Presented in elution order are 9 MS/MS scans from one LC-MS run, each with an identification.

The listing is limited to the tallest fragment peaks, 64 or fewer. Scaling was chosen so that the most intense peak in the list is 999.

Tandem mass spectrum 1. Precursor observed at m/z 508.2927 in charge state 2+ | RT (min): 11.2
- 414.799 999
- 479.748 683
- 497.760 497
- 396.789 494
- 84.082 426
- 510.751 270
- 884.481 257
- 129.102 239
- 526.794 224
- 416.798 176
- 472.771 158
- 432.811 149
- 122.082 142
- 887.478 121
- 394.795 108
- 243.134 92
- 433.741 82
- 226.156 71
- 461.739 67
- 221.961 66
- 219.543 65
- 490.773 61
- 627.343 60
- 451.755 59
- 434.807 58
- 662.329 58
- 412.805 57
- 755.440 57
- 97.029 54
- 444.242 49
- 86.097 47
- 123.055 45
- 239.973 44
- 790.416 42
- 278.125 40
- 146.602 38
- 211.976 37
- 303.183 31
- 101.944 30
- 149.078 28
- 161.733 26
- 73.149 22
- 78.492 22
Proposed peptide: KPKSGEKEI
P(correct): 0.90
Source protein: Formin-1 (FMN1, Q68DA7)
Species: Homo sapiens
Neutral mass: 1014.571 Da
Peak annotations:
m/z 84.082: imm. K-NH3
m/z 86.097: imm. L/I
m/z 226.156: b2+
m/z 243.134: y2-H2O+
m/z 433.741: b8-H2O++
m/z 444.242: y8++
m/z 627.343: b6+
m/z 662.329: y6+
m/z 755.440: b7+
m/z 790.416: y7+
m/z 884.481: b8+
m/z 887.478: y8+

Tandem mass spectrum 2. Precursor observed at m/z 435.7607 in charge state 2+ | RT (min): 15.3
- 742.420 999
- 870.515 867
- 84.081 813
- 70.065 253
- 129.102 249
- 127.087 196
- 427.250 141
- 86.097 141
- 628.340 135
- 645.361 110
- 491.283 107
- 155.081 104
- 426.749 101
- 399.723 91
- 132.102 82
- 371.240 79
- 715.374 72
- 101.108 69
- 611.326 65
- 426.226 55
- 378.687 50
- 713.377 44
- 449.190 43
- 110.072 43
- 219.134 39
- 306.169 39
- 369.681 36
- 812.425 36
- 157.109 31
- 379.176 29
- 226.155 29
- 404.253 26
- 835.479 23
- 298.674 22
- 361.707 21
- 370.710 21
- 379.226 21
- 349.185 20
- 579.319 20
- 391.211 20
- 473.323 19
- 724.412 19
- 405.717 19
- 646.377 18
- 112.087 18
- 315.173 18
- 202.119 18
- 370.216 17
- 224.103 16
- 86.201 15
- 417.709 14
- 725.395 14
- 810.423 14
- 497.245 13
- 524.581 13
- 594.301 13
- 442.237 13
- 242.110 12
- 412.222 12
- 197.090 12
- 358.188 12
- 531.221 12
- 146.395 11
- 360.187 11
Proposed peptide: KPGDRGKL
P(correct): 0.95
Source protein: Large ribosomal subunit protein uL2 (RPL8, P62917)
Species: Homo sapiens
Neutral mass: 869.507 Da
Peak annotations:
m/z 70.065: imm. P
m/z 84.081: imm. K-NH3
m/z 86.097: imm. L/I
m/z 101.108: a1+
m/z 112.087: imm. R-NH3
m/z 132.102: y1+
m/z 226.155: b2+
m/z 306.169: b6++
m/z 361.707: b7-NH3++
m/z 370.216: b7++
m/z 426.749: p-H2O++
m/z 427.250: p-NH3++
m/z 473.323: y4+
m/z 594.301: b6-NH3+
m/z 611.326: b6+
m/z 628.340: y6-NH3+
m/z 645.361: y6+
m/z 724.412: y7-H2O+
m/z 725.395: y7-NH3+
m/z 742.420: y7+
m/z 870.515: p+
Likely co-fragmented peptide: GPSHSKGSL (2+, m/z 435.23): b2+ 155.081, y2+ 219.134, y4+ 404.253, y5+ 491.283, y7+ 715.374, y8+ 812.425

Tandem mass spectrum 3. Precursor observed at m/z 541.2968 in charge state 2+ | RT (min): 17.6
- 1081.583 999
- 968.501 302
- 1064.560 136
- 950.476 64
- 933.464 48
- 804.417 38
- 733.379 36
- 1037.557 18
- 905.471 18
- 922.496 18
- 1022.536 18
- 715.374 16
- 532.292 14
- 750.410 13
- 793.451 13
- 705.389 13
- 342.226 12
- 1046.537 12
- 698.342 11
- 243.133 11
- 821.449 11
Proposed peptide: RARHTQAEL
P(correct): 0.90
Source protein: Laminin subunit beta-2 (LAMB2, P55268)
Species: Homo sapiens
Neutral mass: 1080.579 Da
Peak annotations:
m/z 243.133: y2-H2O+
m/z 532.292: p-H2O++
m/z 698.342: y6+
m/z 733.379: b6-NH3+
m/z 750.410: b6+
m/z 793.451: a7+
m/z 804.417: b7-NH3+
m/z 821.449: b7+
m/z 922.496: a8+
m/z 933.464: b8-NH3+
m/z 950.476: b8+
m/z 1081.583: p+

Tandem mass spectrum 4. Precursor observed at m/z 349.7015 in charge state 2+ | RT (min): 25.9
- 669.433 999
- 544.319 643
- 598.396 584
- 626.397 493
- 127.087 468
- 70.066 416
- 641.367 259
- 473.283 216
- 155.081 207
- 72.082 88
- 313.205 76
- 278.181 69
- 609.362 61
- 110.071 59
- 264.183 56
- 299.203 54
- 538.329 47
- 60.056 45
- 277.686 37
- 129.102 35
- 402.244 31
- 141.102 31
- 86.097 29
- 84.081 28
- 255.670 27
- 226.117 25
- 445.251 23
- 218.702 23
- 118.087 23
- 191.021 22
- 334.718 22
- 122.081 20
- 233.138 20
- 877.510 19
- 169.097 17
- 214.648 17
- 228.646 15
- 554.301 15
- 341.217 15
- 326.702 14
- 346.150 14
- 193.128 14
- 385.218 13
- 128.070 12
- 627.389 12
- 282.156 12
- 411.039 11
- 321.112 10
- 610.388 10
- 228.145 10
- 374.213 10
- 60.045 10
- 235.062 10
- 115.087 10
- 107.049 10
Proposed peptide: GPAARAGV
P(correct): 0.98
Source protein: Protein scribble homolog (SCRIB, Q14160)
Species: Homo sapiens
Neutral mass: 697.388 Da
Peak annotations:
m/z 70.066: imm. P
m/z 72.082: imm. V
m/z 118.087: y1+
m/z 127.087: a2+
m/z 141.102: PA-CO internal
m/z 155.081: b2+
m/z 169.097: PA internal
m/z 226.117: b3+
m/z 228.145: AR internal
m/z 282.156: b7-H2O++
m/z 385.218: y4-NH3+
m/z 402.244: y4+
m/z 473.283: y5+
m/z 544.319: y6+
m/z 641.367: y7+

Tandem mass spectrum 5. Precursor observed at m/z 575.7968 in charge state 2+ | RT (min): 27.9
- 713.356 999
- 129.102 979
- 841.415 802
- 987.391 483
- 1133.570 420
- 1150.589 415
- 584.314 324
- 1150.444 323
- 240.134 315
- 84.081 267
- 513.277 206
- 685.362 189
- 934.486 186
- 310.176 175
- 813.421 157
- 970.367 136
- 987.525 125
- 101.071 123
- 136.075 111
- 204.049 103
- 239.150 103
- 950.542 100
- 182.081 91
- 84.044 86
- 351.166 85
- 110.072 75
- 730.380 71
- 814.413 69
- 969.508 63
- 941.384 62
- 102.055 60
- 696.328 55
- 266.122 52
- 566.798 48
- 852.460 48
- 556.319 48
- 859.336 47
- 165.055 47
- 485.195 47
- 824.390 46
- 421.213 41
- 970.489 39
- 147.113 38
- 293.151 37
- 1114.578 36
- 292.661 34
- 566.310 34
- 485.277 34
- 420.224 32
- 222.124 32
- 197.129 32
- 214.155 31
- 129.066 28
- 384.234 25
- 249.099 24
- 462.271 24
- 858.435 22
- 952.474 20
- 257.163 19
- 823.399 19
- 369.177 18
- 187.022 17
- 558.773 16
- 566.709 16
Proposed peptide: RLNEAEQKY
P(correct): 0.99
Source protein: Structural maintenance of chromosomes protein 6 (SMC6, Q96SB8)
Species: Homo sapiens
Neutral mass: 1149.579 Da
Peak annotations:
m/z 84.044: imm. E-H2O
m/z 84.081: imm. K-NH3
m/z 101.071: imm. Q
m/z 102.055: imm. E
m/z 136.075: imm. Y
m/z 182.081: y1+
m/z 292.661: b5++
m/z 293.151: y2-NH3+
m/z 310.176: y2+
m/z 384.234: b3+
m/z 420.224: y3-H2O+
m/z 421.213: b7++
m/z 513.277: b4+
m/z 556.319: a5+
m/z 584.314: b5+
m/z 685.362: a6+
m/z 696.328: b6-NH3+
m/z 713.356: b6+
m/z 813.421: a7+
m/z 823.399: b7-H2O+
m/z 824.390: b7-NH3+
m/z 841.415: b7+
m/z 969.508: b8+
m/z 1150.589: p+

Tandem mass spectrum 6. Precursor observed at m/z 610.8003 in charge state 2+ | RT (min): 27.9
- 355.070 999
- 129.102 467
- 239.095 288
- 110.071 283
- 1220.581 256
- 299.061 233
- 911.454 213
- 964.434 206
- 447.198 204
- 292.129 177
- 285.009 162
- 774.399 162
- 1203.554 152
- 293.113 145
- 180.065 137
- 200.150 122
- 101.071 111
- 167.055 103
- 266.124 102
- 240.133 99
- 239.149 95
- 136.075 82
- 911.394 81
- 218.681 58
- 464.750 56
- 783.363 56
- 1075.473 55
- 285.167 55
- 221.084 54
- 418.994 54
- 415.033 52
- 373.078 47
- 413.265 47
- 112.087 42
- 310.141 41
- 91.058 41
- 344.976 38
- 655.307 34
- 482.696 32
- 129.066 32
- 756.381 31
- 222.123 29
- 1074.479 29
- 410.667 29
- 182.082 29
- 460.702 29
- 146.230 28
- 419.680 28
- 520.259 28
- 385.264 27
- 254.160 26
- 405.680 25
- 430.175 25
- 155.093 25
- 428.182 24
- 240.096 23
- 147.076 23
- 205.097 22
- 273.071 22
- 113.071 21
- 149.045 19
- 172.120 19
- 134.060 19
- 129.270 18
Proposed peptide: KQSETSIHQY
P(correct): 0.90
Source protein: STE20-related kinase adapter protein beta (STRADB, Q9C0K7)
Species: Homo sapiens
Neutral mass: 1219.586 Da
Peak annotations:
m/z 101.071: imm. Q
m/z 110.071: imm. H
m/z 136.075: imm. Y
m/z 182.082: y1+
m/z 239.149: b2-H2O+
m/z 240.133: b2-NH3+
m/z 292.129: y2-H2O+
m/z 293.113: y2-NH3+
m/z 310.141: y2+
m/z 430.175: y3-NH3+
m/z 447.198: y3+
m/z 520.259: b9++
m/z 756.381: b7-H2O+
m/z 774.399: b7+
m/z 911.454: b8+
m/z 964.434: y8+
m/z 1074.479: y9-H2O+
m/z 1075.473: y9-NH3+

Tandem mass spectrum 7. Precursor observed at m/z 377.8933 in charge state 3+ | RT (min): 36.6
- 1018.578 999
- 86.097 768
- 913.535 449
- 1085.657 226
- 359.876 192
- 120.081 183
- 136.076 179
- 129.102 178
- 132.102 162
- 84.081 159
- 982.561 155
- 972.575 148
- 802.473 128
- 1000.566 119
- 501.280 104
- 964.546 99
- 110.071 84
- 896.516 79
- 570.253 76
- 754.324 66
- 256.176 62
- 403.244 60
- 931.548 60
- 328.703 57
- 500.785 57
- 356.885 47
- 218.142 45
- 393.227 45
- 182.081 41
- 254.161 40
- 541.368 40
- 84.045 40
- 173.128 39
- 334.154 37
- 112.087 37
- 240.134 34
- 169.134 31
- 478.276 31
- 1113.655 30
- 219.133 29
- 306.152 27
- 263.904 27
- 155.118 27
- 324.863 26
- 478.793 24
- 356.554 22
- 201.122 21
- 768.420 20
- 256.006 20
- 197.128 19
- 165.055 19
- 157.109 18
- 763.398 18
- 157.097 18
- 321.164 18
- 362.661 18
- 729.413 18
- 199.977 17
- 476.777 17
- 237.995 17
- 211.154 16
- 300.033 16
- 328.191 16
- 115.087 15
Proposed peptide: RVFPREKSL
P(correct): 0.99
Source protein: Zinc finger protein 367 (ZNF367, Q7RTV3)
Species: Homo sapiens
Neutral mass: 1130.658 Da
Peak annotations:
m/z 84.045: imm. E-H2O
m/z 84.081: imm. K-NH3
m/z 86.097: imm. L/I
m/z 112.087: imm. R-NH3
m/z 120.081: b2-NH3++
m/z 132.102: y1+
m/z 201.122: y2-H2O+
m/z 219.133: y2+
m/z 256.176: b2+
m/z 328.703: b5++
m/z 393.227: b6++
m/z 403.244: b3+
m/z 500.785: b8++
m/z 501.280: REKS internal
m/z 768.420: b6-NH3+
m/z 896.516: b7-NH3+
m/z 913.535: b7+
m/z 972.575: a8+
m/z 982.561: b8-H2O+
m/z 1000.566: b8+

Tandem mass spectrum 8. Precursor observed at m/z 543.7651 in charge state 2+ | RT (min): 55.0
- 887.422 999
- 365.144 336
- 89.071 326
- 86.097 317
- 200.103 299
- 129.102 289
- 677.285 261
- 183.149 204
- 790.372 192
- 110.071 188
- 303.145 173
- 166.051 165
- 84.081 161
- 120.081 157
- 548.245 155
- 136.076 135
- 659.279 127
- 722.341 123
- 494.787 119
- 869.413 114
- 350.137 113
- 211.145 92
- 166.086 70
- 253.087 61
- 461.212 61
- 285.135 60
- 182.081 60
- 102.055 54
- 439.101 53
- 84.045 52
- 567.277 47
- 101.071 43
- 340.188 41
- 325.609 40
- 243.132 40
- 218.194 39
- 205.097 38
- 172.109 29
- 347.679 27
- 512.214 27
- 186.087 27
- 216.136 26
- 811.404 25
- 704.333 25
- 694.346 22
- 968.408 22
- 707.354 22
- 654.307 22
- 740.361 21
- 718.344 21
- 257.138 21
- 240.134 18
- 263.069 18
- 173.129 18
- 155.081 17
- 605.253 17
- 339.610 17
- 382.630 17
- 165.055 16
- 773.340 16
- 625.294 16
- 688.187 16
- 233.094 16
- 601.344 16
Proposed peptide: AQPLESGTHF
P(correct): 0.99
Source protein: Eukaryotic translation initiation factor 4 gamma 2 (EIF4G2, P78344)
Species: Homo sapiens
Neutral mass: 1085.516 Da
Peak annotations:
m/z 84.045: imm. E-H2O
m/z 86.097: imm. L/I
m/z 101.071: imm. Q
m/z 102.055: imm. E
m/z 110.071: imm. H
m/z 120.081: imm. F
m/z 166.086: y1+
m/z 172.109: a2+
m/z 183.149: PL-CO internal
m/z 200.103: b2+
m/z 211.145: PL internal
m/z 243.132: LE internal
m/z 285.135: y2-H2O+
m/z 303.145: y2+
m/z 340.188: PLE internal
m/z 461.212: y4+
m/z 548.245: y5+
m/z 659.279: y6-H2O+
m/z 677.285: y6+
m/z 790.372: y7+
m/z 869.413: y8-H2O+
m/z 887.422: y8+

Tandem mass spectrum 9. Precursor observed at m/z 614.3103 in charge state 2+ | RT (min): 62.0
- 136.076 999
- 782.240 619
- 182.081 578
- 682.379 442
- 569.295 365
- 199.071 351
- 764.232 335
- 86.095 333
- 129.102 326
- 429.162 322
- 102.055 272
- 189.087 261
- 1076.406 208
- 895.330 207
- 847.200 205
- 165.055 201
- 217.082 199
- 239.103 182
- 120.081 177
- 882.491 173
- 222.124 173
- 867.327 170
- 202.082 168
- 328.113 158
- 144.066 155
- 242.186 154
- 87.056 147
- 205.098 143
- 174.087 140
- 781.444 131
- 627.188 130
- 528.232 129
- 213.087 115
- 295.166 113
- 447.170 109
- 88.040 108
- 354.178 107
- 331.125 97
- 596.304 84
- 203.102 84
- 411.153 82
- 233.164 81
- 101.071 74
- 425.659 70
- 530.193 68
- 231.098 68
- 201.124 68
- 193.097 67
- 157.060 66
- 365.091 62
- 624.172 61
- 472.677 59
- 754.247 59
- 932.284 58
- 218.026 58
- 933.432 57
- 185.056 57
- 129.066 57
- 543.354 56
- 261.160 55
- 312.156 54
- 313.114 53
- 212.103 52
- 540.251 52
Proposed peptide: DTETVLKTTGY
P(correct): 0.99
Source protein: ADP-ribosylation factor GTPase-activating protein 3 (ARFGAP3, Q9NP61)
Species: Homo sapiens
Neutral mass: 1226.606 Da
Peak annotations:
m/z 86.095: imm. L/I
m/z 88.040: a1+
m/z 102.055: imm. E
m/z 136.076: imm. Y
m/z 182.081: y1+
m/z 189.087: a2+
m/z 199.071: b2-H2O+
m/z 201.124: TV internal
m/z 203.102: TT internal
m/z 213.087: TE-H2O internal
m/z 217.082: b2+
m/z 231.098: TE internal
m/z 239.103: y2+
m/z 242.186: LK internal
m/z 328.113: b3-H2O+
m/z 429.162: b4-H2O+
m/z 447.170: b4+
m/z 528.232: b5-H2O+
m/z 569.295: y5+
m/z 682.379: y6+
m/z 781.444: y7+
m/z 882.491: y8+

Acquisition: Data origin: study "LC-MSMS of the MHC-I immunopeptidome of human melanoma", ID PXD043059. The origin of the sample is Homo sapiens. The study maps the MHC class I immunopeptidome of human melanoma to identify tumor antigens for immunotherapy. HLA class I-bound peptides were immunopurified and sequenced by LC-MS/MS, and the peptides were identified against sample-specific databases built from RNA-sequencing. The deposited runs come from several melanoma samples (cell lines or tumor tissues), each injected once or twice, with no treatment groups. Recorded for this sample: extract: MHC class I immunoprecipitated peptides. No protease digestion was performed before the peptides were measured. MS instrument: orbitrap.